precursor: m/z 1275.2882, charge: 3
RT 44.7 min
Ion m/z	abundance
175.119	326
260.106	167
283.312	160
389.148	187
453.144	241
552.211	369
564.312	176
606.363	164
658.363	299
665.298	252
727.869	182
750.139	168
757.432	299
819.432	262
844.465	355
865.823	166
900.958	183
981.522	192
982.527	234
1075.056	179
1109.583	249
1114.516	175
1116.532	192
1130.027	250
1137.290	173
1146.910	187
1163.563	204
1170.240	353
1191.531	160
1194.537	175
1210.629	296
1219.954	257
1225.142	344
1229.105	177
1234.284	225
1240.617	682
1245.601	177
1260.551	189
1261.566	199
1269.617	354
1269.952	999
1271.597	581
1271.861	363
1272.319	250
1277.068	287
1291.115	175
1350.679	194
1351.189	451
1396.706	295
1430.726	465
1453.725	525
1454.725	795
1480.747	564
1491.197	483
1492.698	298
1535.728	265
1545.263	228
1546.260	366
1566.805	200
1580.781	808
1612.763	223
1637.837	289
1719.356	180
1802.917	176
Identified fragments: 175.119 (y1+); 658.363 (y6+); 757.432 (y7+); 844.465 (y8+); 981.522 (y9+); 1109.583 (y10+); 1210.629 (y11+); 1396.706 (y12+); 1453.725 (y13+); 1566.805 (y14+); 1637.837 (y15+); 819.432 (y15++); 900.958 (y16++); 1350.679 (y24++); 260.106 (b2+); 389.148 (b3+); 552.211 (b4+); 665.298 (b5+); 1269.617 (precursor-NH3+++); 453.144 (internal C(cam)EY); 982.527 (y9+ 13C); 1269.952 (precursor-NH3+++ 13C); 1351.189 (y24++ 13C); 1454.725 (y13+ 13C)
Candidate sequences:
1. VC(cam)EYIAETSAHDKTASFLYALGWTQHSVGAQNIR	secure, 99%
Mods: carbamidomethylation on C2
Elemental formula: C169H255N47O53S
Monoisotopic mass: 3822.8424 Da
Precursor error: +0.1 ppm
Cleavages seen: 17 of 33
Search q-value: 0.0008
Taxon: Escherichia coli
Measured neutral mass: 3822.843 Da
Residues the ladder does not order: V1-C2, A6-A10, H11-L18, G29-I33

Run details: organism=Escherichia coli. Recorded for this sample: run type: fraction series; strain: K12; material: cells; treatment: photo-leucine labelling and in-cell UV crosslinking; dose: 0.75 mM photo-leucine; time: 22 h growth; medium: M9 minimal medium with 0.2% glucose; extract: membrane fraction, crosslinked peptides enriched by SCX and SEC; fraction: SCX20_SEC6. Digestion: trypsin. Instrument | Orbitrap Fusion Lumos.